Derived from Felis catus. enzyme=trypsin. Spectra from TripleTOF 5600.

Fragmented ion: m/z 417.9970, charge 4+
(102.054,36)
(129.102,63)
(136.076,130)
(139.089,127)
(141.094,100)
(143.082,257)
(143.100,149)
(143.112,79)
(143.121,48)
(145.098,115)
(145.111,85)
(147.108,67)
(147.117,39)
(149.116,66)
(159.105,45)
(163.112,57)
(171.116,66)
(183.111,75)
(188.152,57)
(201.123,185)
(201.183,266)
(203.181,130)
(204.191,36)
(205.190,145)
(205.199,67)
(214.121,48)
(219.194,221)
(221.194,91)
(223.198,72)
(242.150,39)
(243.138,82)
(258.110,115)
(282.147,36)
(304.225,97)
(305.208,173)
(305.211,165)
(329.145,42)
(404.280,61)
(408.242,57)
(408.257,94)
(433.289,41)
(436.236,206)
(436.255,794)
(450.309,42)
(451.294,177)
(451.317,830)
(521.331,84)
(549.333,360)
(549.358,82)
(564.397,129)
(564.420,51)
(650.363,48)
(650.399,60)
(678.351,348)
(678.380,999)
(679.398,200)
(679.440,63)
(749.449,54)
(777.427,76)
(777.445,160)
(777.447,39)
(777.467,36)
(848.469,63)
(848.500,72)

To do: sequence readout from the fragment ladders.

The neutral mass calculated from the precursor m/z 417.9970 and charge 4+ is 1667.959 Da.

The y series is read from the C-terminus and starts from water plus a proton (19.018):
y1 451.317: +432.299 = K(+304.21)
y2 564.397: +113.080 = L/I
y3 679.440: +115.043 = D
Subtracting the last y ion from MH+: 989.53 = an unread stretch

b series, reading in from the N-terminus, initial value a proton (1.007):
b1 436.255: +435.248 = M with the terminal +304.21
b2 549.333: +113.078 = L/I
b3 678.380: +129.047 = E
b4 777.447: +99.067 = V
b5 848.500: +71.053 = A

Joining the ladders at b 848.500 and y 679.440: 142.03 = an unread stretch

These steps get as far as (+304.21)-MLEVA[gap 142.03]DLK(+304.21), leaving the gaps open. L stands for leucine or isoleucine, which have the same mass.

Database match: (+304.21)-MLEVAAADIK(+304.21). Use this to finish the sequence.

142.03: AA, 142.074 by calculation
The peptide's calculated mass is 1667.974 Da.

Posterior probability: 99%
Peak identities: y1 451.317, y2 564.397, y3 679.440, b1 436.255, b2 549.333, b3 678.380, b4 777.447, b5 848.500, a1 408.257, a4 749.449, int(AAA) 214.121, int(VAA) 242.150, int(AAD) 258.110, int(AAAD) 329.145, Imm-E 102.054, tag ion 305.211